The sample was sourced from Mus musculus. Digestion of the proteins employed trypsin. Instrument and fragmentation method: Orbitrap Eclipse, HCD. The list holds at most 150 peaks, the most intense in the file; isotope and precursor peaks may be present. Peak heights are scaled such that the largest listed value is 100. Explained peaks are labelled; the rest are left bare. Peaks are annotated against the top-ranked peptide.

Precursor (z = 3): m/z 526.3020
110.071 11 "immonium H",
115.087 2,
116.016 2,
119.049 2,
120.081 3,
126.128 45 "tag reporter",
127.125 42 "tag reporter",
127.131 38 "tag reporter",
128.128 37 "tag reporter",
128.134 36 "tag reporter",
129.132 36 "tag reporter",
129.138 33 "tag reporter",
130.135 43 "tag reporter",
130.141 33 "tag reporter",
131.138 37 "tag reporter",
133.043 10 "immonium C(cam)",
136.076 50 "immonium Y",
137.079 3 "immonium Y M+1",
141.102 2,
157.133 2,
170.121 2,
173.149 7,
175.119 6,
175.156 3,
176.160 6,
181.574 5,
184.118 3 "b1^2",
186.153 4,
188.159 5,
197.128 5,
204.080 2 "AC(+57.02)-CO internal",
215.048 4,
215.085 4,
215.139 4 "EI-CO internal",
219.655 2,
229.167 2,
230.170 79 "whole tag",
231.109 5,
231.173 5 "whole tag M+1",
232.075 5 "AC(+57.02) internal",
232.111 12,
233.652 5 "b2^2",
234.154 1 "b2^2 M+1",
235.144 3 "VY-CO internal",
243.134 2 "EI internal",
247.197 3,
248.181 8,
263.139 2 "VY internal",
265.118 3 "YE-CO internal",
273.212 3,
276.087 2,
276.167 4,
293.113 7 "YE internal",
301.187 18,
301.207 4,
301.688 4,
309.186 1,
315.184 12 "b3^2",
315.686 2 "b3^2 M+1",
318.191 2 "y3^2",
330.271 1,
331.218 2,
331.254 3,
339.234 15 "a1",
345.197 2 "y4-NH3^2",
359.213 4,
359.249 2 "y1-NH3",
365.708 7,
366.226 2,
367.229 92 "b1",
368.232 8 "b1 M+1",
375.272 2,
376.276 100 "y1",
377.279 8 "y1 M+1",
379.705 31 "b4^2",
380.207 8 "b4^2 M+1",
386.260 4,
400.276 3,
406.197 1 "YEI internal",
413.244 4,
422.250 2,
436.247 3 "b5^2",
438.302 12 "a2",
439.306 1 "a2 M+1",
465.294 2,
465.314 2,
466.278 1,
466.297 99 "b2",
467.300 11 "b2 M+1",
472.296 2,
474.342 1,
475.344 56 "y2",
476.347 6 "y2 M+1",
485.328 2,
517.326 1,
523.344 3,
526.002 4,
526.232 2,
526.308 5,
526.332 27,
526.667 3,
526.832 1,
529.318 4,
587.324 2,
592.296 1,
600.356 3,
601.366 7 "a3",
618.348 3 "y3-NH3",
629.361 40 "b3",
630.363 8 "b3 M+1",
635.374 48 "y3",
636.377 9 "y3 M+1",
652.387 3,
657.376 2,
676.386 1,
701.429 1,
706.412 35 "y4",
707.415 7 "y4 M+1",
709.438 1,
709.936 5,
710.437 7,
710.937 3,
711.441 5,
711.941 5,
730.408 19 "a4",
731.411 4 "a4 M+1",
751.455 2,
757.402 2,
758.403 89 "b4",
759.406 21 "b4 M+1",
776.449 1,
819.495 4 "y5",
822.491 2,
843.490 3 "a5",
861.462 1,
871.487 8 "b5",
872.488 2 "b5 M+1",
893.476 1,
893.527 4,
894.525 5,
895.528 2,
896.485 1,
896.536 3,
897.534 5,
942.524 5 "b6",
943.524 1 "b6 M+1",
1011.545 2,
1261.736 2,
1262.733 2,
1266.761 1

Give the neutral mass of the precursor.
It comes to 1575.884 Da, via (m/z − 1.00728) × 3.

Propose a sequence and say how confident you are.
1) (+229.16)-HVYEIAC(+57.02)VK(+229.16) (almost certain)

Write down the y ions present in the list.
y1, y2, y3, y4 and y5.

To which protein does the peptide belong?
Large ribosomal subunit protein uL11m (Mrpl11, Q9CQF0), residues 116 to 124.